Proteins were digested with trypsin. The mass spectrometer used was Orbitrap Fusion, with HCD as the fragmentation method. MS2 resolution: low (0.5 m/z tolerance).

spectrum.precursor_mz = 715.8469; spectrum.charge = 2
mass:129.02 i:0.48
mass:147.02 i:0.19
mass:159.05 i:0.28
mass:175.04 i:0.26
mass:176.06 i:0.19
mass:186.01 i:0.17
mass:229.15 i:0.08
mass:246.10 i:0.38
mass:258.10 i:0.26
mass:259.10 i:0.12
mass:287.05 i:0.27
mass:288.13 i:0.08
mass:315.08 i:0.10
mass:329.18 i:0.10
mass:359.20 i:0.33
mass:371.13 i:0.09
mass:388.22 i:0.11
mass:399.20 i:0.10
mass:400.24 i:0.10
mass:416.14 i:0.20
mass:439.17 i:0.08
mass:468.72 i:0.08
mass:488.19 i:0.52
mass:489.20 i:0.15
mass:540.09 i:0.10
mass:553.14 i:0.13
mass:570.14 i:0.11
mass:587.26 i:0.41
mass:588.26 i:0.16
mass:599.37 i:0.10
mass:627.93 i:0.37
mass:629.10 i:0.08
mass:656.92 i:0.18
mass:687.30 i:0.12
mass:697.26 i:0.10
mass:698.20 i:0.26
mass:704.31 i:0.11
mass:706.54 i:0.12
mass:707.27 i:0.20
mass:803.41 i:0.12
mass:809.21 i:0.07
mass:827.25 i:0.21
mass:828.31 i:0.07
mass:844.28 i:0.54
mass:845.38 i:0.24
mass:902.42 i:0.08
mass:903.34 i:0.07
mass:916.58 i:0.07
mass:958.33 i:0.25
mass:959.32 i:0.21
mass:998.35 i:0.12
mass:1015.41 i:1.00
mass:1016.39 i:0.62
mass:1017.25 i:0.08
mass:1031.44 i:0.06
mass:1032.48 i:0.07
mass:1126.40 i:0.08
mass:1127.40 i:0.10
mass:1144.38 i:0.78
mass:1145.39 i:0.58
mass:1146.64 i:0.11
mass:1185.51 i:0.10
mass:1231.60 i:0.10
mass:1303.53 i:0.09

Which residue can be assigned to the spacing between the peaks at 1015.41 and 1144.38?
Between the peaks lies a gap of 128.97, matching glutamate (E), for which the residue mass is 129.04.

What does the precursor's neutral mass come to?
The m/z less the proton mass (1.00728), all multiplied by 2, is 1429.679 Da.

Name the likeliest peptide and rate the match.
TGQEGNQEVEIAR
Match confidence: 99%
Could also be: none close

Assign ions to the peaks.
- b2, 159.05
- y1, 175.04
- y2-NH3, 229.15
- y2, 246.10
- b3, 287.05
- y3, 359.20
- b4-NH3, 399.20
- b4, 416.14
- y4, 488.19
- y4 iso1, 489.20
- b6-NH3, 570.14
- y5, 587.26
- y5 iso1, 588.26
- y11-H2O++, 627.93
- b7-H2O, 697.26
- b7-NH3, 698.20
- b8-NH3, 827.25
- b8-NH3 iso1, 828.31
- b8 or y7, 844.28
- y8, 958.33
- y9, 1015.41
- y9 iso1, 1016.39
- y10, 1144.38
- y10 iso1, 1145.39
- b11, 1185.51

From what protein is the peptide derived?
cAMP-dependent protein kinase type II-alpha regulatory subunit (prkar2a.L, A0A1L8GPR3), residues 317 to 329.

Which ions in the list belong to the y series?
y1, y2, y3, y4, y5, y8, y9 and y10.